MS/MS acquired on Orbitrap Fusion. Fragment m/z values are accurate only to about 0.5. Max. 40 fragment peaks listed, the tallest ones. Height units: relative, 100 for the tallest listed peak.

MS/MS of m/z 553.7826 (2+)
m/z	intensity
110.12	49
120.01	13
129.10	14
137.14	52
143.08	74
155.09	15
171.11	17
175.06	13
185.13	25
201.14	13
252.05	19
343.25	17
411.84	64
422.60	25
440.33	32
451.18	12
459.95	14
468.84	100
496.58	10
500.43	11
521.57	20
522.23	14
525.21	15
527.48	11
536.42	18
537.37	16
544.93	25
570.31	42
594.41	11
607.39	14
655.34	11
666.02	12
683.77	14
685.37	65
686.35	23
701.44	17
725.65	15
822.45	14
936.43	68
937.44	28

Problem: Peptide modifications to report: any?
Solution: Yes, the peptide has a heavy SILAC label on R11.

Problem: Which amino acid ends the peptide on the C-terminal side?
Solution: Arginine, i.e. R.

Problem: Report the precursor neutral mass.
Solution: The neutral mass is 1105.551 Da, from (m/z − 1.00728) × 2.

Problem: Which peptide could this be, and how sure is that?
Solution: GIGGHDNISAR(+10), confident

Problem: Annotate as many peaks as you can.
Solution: 110.12 = imm. H; 143.08 = a2+; 171.11 = b2+; 185.13 = y1+; 343.25 = y3+; 411.84 = y7++; 440.33 = y8++; 468.84 = y9++; 525.21 = y10++; 544.93 = precursor-H2O++; 570.31 = y5+; 685.37 = y6+; 686.35 = y6+ 13C; 822.45 = y7+; 936.43 = y9+; 937.44 = y9+ 13C